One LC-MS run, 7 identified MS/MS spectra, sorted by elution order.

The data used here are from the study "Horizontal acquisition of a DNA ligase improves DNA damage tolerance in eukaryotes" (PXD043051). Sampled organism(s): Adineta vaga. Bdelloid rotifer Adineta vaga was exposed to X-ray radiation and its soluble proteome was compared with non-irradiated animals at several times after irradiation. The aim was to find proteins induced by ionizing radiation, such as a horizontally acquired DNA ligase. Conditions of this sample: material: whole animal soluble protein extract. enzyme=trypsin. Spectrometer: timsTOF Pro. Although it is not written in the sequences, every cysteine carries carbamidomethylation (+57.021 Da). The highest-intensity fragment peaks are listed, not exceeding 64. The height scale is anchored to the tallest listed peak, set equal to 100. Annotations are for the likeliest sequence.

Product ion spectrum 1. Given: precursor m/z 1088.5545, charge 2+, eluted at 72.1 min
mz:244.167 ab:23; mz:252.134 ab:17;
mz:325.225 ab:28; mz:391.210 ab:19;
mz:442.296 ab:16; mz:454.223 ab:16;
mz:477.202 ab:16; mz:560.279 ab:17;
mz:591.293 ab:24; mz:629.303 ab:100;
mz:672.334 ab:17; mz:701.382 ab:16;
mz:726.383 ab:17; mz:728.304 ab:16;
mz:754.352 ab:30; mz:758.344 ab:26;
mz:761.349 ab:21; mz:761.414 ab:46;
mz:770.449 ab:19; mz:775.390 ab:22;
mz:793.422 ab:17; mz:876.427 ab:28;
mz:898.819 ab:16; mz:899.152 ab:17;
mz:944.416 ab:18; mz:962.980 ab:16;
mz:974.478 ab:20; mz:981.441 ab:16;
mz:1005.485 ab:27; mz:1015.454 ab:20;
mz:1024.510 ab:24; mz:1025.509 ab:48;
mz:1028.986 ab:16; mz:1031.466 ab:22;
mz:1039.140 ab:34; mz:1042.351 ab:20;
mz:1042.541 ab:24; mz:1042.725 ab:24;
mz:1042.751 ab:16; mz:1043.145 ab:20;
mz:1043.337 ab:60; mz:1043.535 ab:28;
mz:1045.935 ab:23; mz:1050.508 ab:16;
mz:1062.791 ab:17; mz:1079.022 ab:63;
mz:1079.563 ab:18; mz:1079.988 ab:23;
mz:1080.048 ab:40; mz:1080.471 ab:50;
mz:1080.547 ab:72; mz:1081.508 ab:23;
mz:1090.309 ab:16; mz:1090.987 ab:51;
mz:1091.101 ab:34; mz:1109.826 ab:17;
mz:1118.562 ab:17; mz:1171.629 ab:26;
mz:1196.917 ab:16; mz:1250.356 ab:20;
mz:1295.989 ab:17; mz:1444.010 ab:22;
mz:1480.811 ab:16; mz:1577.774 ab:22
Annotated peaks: 761.414 (y6) | 876.427 (y7) | 1005.485 (y8) | 1118.562 (y9) | 701.382 (b6) | 1171.629 (b10) | 325.225 (b3-H2O) | 1079.563 (prec-H2O++) | 1080.048 (prec-NH3++) | 1080.547 (prec-NH3++ isotope)
Proposed peptide: TKLEQTLDELEDSLEREK
How sure: 90%
Elemental formula: C91H154N24O37
Calculated mass: 2175.0907 Da
Intensity explained: 19%
Order not shown by the fragments: T1-T6, L7-E9, S13-K18

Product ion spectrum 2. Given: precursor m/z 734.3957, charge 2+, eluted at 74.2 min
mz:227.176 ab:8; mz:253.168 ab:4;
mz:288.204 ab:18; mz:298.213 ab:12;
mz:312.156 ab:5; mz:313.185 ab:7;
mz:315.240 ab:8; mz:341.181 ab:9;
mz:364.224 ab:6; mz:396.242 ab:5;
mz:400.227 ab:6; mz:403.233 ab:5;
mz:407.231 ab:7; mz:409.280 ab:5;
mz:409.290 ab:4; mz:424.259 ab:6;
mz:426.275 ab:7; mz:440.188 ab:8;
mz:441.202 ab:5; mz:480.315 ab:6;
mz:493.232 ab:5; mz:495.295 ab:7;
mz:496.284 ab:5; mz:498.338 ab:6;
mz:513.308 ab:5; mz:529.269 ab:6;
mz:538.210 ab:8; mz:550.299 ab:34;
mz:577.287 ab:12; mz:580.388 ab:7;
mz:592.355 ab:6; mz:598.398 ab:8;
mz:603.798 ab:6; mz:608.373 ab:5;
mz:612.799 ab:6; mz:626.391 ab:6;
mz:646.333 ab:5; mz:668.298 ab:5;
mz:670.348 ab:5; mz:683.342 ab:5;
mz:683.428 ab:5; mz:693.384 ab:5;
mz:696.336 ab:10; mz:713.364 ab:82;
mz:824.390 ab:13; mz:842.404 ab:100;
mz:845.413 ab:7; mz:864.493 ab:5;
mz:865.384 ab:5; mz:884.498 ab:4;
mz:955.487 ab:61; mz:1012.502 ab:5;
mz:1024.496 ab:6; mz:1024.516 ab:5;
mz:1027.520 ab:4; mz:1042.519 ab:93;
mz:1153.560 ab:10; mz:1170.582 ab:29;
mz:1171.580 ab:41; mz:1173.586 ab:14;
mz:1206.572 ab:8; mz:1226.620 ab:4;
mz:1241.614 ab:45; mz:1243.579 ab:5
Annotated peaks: 288.204 (y2) | 403.233 (y3) | 550.299 (y4) | 713.364 (y5) | 842.404 (y6) | 955.487 (y7) | 1042.519 (y8) | 1170.582 (y9) | 1241.614 (y10) | 227.176 (b2) | 298.213 (b3) | 426.275 (b4) | 513.308 (b5) | 626.391 (b6) | 696.336 (y5-NH3) | 824.390 (y6-H2O) | 1024.516 (y8-H2O) | 1153.560 (y9-NH3) | 577.287 (y9-NH3++) | 612.799 (y10-NH3++) | 495.295 (b5-H2O) | 496.284 (b5-NH3) | 608.373 (b6-H2O) | 598.398 (a6) | 313.185 (int(LAQ)) | 493.232 (int(SIEY)) | 1171.580 (y9 isotope)
Proposed peptide: LLAQSIEYFDLR
How sure: 99%
Elemental formula: C68H106N16O20
Calculated mass: 1466.7769 Da
Intensity explained: 74%
Order not shown by the fragments: L11-R12

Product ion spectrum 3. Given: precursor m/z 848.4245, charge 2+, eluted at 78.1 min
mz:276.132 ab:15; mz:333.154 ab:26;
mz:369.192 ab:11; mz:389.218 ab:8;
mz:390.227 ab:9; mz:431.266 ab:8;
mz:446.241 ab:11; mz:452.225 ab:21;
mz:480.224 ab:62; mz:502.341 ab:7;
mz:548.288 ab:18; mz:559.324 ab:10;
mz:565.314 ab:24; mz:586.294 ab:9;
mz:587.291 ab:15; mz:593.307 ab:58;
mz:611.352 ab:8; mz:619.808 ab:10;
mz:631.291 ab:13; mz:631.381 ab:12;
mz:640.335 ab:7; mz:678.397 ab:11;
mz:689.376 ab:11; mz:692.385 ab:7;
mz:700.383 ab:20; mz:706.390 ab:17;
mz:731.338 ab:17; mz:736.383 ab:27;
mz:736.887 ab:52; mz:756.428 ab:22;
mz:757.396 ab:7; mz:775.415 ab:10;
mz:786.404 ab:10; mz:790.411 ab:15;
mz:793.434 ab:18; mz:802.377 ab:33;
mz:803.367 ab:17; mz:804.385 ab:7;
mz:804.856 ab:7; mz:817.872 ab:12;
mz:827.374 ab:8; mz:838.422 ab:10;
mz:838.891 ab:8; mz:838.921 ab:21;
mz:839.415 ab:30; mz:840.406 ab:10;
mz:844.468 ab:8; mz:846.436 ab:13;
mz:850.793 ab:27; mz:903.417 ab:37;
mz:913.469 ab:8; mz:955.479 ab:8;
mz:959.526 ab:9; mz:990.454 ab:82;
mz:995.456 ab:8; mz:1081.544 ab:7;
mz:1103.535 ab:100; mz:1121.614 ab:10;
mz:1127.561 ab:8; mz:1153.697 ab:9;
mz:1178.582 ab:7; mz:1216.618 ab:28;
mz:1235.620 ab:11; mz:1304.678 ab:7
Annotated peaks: 731.338 (y5) | 802.377 (y6) | 903.417 (y7) | 990.454 (y8) | 1103.535 (y9) | 1216.618 (y10) | 480.224 (b4) | 593.307 (b5) | 706.390 (b6) | 793.434 (b7) | 689.376 (b6-NH3) | 775.415 (b7-H2O) | 1178.582 (b11-NH3) | 452.225 (a4) | 565.314 (a5) | 678.397 (a6) | 839.415 (prec-H2O++) | 276.132 (int(FQ)) | 333.154 (int(GFQ)) | 389.218 (int(FQI)) | 446.241 (int(GFQI))
Proposed peptide: FGFQIISTATEYYR
How sure: 90%
Elemental formula: C80H114N18O23
Calculated mass: 1694.8304 Da
Intensity explained: 54%
Order not shown by the fragments: F1-Q4, T10-R14

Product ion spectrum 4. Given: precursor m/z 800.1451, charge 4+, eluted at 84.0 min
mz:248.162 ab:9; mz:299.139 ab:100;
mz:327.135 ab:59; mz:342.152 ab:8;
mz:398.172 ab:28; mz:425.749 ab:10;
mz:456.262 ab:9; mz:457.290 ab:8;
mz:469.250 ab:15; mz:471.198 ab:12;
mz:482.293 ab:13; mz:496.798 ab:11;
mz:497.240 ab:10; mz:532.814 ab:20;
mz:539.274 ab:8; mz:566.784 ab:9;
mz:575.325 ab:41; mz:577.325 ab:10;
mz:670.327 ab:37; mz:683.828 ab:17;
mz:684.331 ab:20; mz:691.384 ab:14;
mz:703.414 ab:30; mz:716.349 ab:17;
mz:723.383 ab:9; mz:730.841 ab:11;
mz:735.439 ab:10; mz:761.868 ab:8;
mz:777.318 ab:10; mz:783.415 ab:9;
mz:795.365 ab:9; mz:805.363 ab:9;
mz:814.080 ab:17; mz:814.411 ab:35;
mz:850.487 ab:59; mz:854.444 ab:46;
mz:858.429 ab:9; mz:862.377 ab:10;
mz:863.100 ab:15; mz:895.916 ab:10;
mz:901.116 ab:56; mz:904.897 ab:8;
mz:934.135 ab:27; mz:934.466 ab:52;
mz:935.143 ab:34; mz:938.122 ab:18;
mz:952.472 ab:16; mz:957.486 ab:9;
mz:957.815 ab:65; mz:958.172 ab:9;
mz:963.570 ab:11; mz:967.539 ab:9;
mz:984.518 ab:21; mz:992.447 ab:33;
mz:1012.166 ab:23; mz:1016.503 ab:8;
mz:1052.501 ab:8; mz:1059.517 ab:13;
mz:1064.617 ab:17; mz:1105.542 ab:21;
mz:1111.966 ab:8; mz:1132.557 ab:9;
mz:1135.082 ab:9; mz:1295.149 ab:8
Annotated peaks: 248.162 (y2) | 575.325 (y5) | 703.414 (y6) | 850.487 (y7) | 425.749 (y7++) | 963.570 (y8) | 482.293 (y8++) | 1064.617 (y9) | 532.814 (y9++) | 814.080 (y21+++) | 863.100 (y22+++) | 901.116 (y23+++) | 934.135 (y24+++) | 957.815 (y25+++) | 1012.166 (y26+++) | 327.135 (b2) | 398.172 (b3) | 497.240 (b4) | 299.139 (a2) | 456.262 (int(KPVM)) | 814.411 (y21+++ isotope) | 934.466 (y24+++ isotope)
Proposed peptide: YYAVNFPLRDGIDDDSYETIFKPVMTK
How sure: 90%
Elemental formula: C147H217N33O45S
Calculated mass: 3196.5427 Da
Intensity explained: 55%
Order not shown by the fragments: P7-E18, P23-M25, T26-K27

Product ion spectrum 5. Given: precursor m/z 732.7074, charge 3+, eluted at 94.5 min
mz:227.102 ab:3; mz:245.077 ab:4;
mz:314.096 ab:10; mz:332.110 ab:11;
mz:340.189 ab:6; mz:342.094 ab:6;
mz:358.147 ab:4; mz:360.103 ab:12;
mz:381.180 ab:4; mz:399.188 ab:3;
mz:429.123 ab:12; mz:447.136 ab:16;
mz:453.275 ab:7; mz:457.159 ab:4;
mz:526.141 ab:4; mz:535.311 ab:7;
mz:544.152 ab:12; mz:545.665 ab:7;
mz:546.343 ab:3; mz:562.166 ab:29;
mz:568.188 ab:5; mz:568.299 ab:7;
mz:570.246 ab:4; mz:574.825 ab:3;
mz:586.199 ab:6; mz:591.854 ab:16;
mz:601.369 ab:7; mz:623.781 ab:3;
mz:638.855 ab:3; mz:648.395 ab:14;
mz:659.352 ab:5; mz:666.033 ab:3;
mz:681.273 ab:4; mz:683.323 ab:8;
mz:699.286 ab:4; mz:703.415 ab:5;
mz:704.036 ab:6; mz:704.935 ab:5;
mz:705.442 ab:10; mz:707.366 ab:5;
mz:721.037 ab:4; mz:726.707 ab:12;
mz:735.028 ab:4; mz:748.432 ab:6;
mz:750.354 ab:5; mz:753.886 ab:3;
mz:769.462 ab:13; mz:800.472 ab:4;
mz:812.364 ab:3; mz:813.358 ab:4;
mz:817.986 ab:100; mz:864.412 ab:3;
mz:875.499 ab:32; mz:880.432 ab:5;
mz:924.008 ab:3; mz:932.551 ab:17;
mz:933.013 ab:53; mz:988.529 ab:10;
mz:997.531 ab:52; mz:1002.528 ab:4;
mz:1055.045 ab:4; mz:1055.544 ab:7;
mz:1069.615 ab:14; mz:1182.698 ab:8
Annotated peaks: 601.369 (y5) | 748.432 (y6) | 932.551 (y8) | 1069.615 (y9) | 535.311 (y9++) | 1182.698 (y10) | 591.854 (y10++) | 648.395 (y11++) | 704.935 (y12++) | 769.462 (y13++) | 817.986 (y14++) | 875.499 (y15++) | 933.013 (y16++) | 997.531 (y17++) | 1055.045 (y18++) | 332.110 (b3) | 447.136 (b4) | 562.166 (b5) | 924.008 (y16-H2O++) | 988.529 (y17-H2O++) | 314.096 (b3-H2O) | 429.123 (b4-H2O) | 544.152 (b5-H2O) | 623.781 (b11-H2O++) | 726.707 (prec-H2O+++) | 227.102 (int(PE)) | 245.077 (int(DE)) | 340.189 (int(PEL)) | 342.094 (int(DED-H2O)) | 360.103 (int(DED)) | 457.159 (int(EDDP)) | 703.415 (int(PELILH)) | 1055.544 (y18++ isotope)
Proposed peptide: SDEDDPELILHIAFNQIVK
How sure: 99%
Elemental formula: C98H154N24O33
Calculated mass: 2195.1110 Da
Intensity explained: 78%
Order not shown by the fragments: I12-A13, N15-K19

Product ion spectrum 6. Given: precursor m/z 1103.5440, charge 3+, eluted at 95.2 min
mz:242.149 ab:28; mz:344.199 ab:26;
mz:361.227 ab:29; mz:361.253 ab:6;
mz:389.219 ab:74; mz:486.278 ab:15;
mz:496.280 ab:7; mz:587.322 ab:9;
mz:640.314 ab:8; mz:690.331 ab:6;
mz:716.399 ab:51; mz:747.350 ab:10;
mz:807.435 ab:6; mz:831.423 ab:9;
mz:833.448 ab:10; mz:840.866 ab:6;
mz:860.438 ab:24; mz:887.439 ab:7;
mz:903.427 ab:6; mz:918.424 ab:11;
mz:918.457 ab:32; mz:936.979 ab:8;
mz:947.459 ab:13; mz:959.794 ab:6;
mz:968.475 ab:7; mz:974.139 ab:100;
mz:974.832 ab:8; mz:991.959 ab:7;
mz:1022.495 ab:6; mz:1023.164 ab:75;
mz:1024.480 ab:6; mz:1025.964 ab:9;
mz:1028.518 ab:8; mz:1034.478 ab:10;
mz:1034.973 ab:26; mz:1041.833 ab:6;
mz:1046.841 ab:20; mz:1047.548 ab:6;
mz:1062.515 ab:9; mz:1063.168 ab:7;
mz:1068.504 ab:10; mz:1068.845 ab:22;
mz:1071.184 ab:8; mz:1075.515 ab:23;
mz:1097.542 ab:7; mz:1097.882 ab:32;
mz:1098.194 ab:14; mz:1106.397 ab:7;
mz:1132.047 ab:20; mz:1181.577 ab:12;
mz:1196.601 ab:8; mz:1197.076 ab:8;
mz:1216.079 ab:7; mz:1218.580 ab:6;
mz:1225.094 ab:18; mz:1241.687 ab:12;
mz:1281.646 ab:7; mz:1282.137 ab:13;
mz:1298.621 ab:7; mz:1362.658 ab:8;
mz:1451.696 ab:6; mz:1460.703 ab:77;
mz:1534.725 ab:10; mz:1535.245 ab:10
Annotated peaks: 716.399 (y6) | 831.423 (y7) | 918.457 (y8) | 1241.687 (y11) | 1132.047 (y19++) | 1181.577 (y20++) | 1225.094 (y21++) | 1281.646 (y22++) | 1460.703 (y25++) | 1023.164 (y26+++) | 1046.841 (y27+++) | 242.149 (b3) | 389.219 (b4) | 486.278 (b5) | 587.322 (b6) | 747.350 (b7) | 860.438 (b8) | 947.459 (b9) | 1034.478 (b18++) | 1216.079 (y21-H2O++) | 1451.696 (y25-H2O++) | 1028.518 (b10-H2O) | 1025.964 (b18-NH3++) | 1097.542 (prec-H2O+++) | 1097.882 (prec-NH3+++) | 1282.137 (y22++ isotope)
Proposed peptide: GIAFPTCLSVNNYVCHFSPLISDPDMILK
How sure: 85%
Elemental formula: C149H230N36O43S3
Calculated mass: 3307.6080 Da
Intensity explained: 56%
Order not shown by the fragments: G1-I2, N11-S18, P19-I21, P24-K29

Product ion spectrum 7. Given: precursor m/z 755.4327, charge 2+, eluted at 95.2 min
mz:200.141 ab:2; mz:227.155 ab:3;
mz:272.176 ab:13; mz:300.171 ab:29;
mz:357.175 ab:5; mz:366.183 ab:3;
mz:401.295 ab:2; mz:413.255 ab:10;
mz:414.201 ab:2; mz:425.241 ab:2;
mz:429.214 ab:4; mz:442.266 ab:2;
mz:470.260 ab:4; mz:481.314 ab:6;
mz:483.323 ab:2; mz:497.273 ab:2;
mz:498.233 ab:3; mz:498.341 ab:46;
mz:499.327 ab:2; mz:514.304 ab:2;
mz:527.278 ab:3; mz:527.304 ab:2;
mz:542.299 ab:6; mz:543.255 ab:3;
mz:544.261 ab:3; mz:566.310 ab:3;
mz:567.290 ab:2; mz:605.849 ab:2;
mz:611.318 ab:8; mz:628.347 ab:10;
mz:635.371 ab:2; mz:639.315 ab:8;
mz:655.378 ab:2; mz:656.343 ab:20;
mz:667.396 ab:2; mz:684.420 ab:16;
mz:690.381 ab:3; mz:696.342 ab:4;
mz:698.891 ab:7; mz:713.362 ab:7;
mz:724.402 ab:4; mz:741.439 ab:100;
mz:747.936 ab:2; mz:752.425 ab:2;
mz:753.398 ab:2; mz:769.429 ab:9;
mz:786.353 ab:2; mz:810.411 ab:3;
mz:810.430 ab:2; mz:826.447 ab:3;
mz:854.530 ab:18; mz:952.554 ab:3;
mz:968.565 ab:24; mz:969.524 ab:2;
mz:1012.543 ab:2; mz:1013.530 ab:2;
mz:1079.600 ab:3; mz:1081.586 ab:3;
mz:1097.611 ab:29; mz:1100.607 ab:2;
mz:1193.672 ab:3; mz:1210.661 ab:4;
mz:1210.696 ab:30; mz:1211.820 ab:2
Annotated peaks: 498.341 (y4) | 684.420 (y5) | 741.439 (y6) | 854.530 (y7) | 968.565 (y8) | 1097.611 (y9) | 1210.696 (y10) | 605.849 (y10++) | 698.891 (y11++) | 300.171 (b2) | 413.255 (b3) | 542.299 (b4) | 656.343 (b5) | 769.429 (b6) | 826.447 (b7) | 481.314 (y4-NH3) | 667.396 (y5-NH3) | 1079.600 (y9-H2O) | 1193.672 (y10-NH3) | 690.381 (y11-NH3++) | 639.315 (b5-NH3) | 272.176 (a2) | 514.304 (a4) | 628.347 (a5) | 357.175 (int(LEN)) | 414.201 (int(ENIG)) | 429.214 (int(WLE)) | 470.260 (int(LENI)) | 543.255 (int(WLEN))
Proposed peptide: LWLENIGWPLLR
How sure: 99%
Elemental formula: C74H112N18O16
Calculated mass: 1508.8504 Da
Intensity explained: 83%
Order not shown by the fragments: P9-R12